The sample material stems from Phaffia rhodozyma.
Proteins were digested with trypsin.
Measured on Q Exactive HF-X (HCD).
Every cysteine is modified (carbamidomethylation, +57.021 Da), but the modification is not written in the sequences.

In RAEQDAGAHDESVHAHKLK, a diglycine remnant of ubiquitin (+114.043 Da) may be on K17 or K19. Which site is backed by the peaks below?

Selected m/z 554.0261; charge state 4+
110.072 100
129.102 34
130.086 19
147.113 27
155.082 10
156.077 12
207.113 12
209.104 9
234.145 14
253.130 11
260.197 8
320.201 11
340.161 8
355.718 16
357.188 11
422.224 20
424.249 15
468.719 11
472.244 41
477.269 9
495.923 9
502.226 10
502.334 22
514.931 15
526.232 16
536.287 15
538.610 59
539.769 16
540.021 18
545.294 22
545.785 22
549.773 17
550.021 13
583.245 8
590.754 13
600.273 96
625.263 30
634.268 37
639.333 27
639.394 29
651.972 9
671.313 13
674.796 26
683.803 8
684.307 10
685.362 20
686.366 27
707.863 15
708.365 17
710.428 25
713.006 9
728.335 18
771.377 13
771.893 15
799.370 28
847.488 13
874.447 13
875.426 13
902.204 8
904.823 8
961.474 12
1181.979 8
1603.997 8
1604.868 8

The modification sits at K17, so the peptide is RAEQDAGAHDESVHAHK(+114.04)LK. When tested against y1 at 147.113, y2 at 260.197 and b17^3+ at 651.972, the placement at K17 holds and the placement at K19 does not.

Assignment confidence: 0.99
Peak assignments:
| m/z | ion |
|---|---|
| 110.072 | immonium H |
| 600.273 | b5 |
| 538.610 | y14^3+ |
| 472.244 | y11^3+ |
| 634.268 | b12^2+ |
| 129.102 | y1-H2O |
| 625.263 | b12-H2O^2+ |
| 639.394 | y4 |
| 799.370 | b8 |
| 639.333 | y10^2+ |
| 147.113 | y1 |
| 674.796 | b13-H2O^2+ |
| 710.428 | y5 |
| 502.334 | y3 |
| 130.086 | y1-NH3 |
| 728.335 | b7 |
| 549.773 | parent-NH3^4+ |
| 708.365 | y11^2+ 13C |
| 355.718 | y5^2+ |
| 526.232 | b10^2+ |
| 514.931 | y13^3+ |
| 771.893 | y13^2+ |
| 424.249 | y6^2+ |
| 707.863 | y11^2+ |
| 671.313 | b6 |
| 771.377 | a8 |
| 590.754 | b11^2+ |
| 847.488 | y6 |
| 550.021 | parent-NH3^4+ 13C |
| 320.201 | y4^2+ |
| 357.188 | b3 |
| 468.719 | b9^2+ |
| 684.307 | b13^2+ 13C |
| 209.104 | int. AH |
| 651.972 | b17^3+ |
| 495.923 | y12^3+ |
| 260.197 | y2 |
| 683.803 | b13^2+ |
| 340.161 | b3-NH3 |
| 583.245 | b5-NH3 |